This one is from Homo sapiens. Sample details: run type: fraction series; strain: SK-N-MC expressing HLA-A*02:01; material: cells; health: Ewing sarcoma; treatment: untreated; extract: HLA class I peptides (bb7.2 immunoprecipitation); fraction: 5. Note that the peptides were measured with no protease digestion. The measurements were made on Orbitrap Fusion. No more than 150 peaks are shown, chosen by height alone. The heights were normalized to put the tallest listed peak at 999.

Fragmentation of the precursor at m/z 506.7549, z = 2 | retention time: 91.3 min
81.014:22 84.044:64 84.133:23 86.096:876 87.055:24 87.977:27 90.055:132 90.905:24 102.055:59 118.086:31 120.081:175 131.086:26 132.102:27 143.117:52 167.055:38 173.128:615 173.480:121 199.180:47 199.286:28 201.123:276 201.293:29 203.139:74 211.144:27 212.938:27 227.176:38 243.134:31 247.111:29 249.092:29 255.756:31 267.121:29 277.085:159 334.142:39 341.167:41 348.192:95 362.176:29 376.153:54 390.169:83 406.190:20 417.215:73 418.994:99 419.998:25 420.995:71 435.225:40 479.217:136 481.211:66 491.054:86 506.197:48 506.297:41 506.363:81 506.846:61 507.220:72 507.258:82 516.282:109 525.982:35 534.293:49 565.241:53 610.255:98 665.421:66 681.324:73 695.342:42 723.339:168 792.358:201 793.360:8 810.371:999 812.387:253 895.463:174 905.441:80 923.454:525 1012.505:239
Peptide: SLFSVM(+15.99)ELA (99%)
Precursor error: +0.6 ppm | Share of listed intensity explained: 76% | Bonds covered: 7 of 8 | From protein: Protein CNPPD1 (CNPPD1, Q9BV87) | Stretches of unproven order: S1-L2
Fragment matches: 84.04 is Imm-E-H2O | 86.10 is Imm-L/I | 90.06 is y1 | 102.06 is Imm-E | 120.08 is Imm-F | 173.13 is a2 | 201.12 is b2 | 203.14 is y2 | 243.13 is EL internal | 247.11 is VM(+15.99) internal | 249.09 is M(+15.99)E-CO internal | 277.09 is M(+15.99)E internal | 334.14 is SVM(+15.99) internal | 348.19 is b3 | 376.15 is VM(+15.99)E internal | 390.17 is M(+15.99)EL internal | 417.22 is b4-H2O | 435.23 is b4 | 479.22 is y4 | 481.21 is FSVM(+15.99) internal | 506.30 is a5 | 516.28 is b5-H2O | 534.29 is b5 | 681.32 is b6 | 792.36 is b7-H2O | 793.36 is b7-H2O 13C | 810.37 is b7 | 812.39 is y7 | 895.46 is a8 | 905.44 is b8-H2O | 923.45 is b8 | 1012.51 is parent